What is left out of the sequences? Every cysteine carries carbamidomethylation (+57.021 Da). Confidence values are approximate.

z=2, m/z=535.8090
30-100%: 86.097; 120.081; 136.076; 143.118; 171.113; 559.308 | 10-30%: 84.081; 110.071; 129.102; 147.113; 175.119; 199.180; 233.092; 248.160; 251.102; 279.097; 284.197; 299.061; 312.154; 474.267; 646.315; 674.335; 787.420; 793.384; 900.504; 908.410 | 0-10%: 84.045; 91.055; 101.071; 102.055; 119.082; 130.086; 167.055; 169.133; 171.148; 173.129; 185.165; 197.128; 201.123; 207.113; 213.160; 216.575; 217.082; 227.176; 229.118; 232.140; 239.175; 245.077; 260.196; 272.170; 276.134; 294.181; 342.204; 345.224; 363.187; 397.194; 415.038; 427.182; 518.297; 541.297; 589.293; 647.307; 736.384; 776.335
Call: AVIIDPVDTK
Probability correct: 0.99
Molecular formula: C48H83N11O16; Calculated mass: 1069.6019 Da; Matched intensity: 53%; Bonds covered: 7 of 9; Order not fixed by the main ion series: A1-V2, P6-V7
Ion assignments:
- 84.081: imm(K-NH3)
- 86.097: imm(L/I)
- 129.102: y1-H2O
- 130.086: y1-NH3
- 143.118: a2
- 147.113: y1
- 169.133: internal PV-CO
- 171.113: b2
- 185.165: internal VI-CO
- 197.128: internal PV
- 199.180: internal II-CO
- 201.123: internal ID-CO
- 213.160: internal VI
- 217.082: internal DT
- 227.176: internal II
- 229.118: internal ID
- 248.160: y2
- 284.197: b3
- 312.154: internal DPV
- 342.204: internal IID
- 363.187: y3
- 427.182: internal DPVD
- 541.297: y5-H2O
- 559.308: y5
- 674.335: y6
- 787.420: y7
- 900.504: y8

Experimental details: Cleaved with trypsin. Run on Q Exactive HF-X, fragmented with HCD.